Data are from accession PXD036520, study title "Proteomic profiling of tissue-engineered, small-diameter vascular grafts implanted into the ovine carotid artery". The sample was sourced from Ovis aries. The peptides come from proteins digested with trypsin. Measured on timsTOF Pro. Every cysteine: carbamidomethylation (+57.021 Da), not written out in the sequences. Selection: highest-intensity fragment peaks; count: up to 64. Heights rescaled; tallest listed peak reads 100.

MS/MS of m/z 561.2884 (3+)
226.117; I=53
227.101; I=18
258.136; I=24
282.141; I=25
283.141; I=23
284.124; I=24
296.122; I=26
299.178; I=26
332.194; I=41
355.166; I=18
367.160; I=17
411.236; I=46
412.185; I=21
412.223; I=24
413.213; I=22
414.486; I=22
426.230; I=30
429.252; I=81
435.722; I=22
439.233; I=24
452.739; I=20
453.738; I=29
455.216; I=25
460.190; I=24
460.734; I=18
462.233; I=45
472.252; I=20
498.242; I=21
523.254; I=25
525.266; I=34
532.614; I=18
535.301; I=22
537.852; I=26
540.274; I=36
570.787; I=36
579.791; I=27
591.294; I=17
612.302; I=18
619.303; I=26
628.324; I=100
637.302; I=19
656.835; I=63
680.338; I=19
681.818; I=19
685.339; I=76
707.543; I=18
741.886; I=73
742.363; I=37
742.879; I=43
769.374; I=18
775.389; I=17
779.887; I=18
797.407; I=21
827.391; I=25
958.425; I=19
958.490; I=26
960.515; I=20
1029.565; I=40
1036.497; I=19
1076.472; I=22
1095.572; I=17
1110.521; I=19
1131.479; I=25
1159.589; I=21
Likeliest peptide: AQLGGPEAGKSEQPANK (prob. 0.99)
PTMs: none; Chemical formula: C70H116N22O26; Calculated mass: 1680.8431 Da; Error: +0.2 ppm; Backbone bonds with an ion: 8 of 16; Neutral mass: 1680.843 Da; Residues whose order the peaks leave open: A1-Q2, E7-A8, G9-Q13, A15-K17
Annotated peaks:
283.14 int. PAN
284.12 int. GPE
332.19 y3
411.24 y4-H2O
412.22 y4-NH3
429.25 y4
540.27 y5-NH3
570.79 y11-H2O^2+
579.79 y11^2+
619.30 y12-H2O^2+
628.32 y12^2+
656.84 y13^2+
685.34 y14^2+
741.89 y15^2+
797.41 y16-NH3^2+
958.49 y9